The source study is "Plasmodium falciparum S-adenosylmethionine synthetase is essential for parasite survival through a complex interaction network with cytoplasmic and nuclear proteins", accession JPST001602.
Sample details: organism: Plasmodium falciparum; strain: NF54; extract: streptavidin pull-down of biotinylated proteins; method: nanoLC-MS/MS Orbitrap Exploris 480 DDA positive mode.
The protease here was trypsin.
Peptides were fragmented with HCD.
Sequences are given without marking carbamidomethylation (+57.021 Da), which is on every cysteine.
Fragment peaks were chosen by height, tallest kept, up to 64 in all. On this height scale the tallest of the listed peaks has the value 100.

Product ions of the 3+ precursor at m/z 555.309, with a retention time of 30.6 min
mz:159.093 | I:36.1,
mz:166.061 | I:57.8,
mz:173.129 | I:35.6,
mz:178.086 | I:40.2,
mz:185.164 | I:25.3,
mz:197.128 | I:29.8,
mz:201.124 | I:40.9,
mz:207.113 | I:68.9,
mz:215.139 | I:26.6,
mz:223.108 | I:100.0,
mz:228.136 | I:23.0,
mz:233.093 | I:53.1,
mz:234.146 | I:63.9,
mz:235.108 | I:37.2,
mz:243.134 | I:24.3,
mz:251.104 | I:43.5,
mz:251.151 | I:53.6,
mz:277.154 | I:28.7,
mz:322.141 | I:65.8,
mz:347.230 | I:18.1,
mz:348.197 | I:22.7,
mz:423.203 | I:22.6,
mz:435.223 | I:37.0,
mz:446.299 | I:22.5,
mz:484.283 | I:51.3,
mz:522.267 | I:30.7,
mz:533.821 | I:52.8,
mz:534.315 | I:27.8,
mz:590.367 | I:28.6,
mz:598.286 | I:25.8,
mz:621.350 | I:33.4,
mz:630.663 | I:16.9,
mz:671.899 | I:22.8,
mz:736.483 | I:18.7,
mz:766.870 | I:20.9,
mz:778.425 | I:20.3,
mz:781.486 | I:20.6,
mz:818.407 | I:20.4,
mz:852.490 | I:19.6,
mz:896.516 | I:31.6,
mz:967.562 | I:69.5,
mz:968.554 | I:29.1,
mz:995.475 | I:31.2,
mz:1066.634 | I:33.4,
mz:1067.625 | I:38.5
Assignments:
ion	m/z
y2	234.146
y3	347.230
y4	446.299
y7	781.486
y8	896.516
y9	967.562
y9(2+)	484.283
y10	1066.634
y10(2+)	533.821
y11(2+)	590.367
y12(2+)	671.899
b2	251.104
b3	322.141
b5	598.286
y4-NH3(2+)	215.139
b2-H2O	233.093
a2	223.108
internal IS-CO	173.129
internal IS	201.124
internal AY-CO	207.113
internal AY	235.108
internal YL	277.154
internal VADH	423.203
internal SAYL	435.223
Peptide matches:
1. YSAYLVADHVVVISK, probability 0.99
PTMs: none
Intensity explained: 62%
Bond coverage: 10 of 14
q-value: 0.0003
Precursor neutral mass: 1662.905 Da
Termini: one end was not made by the enzyme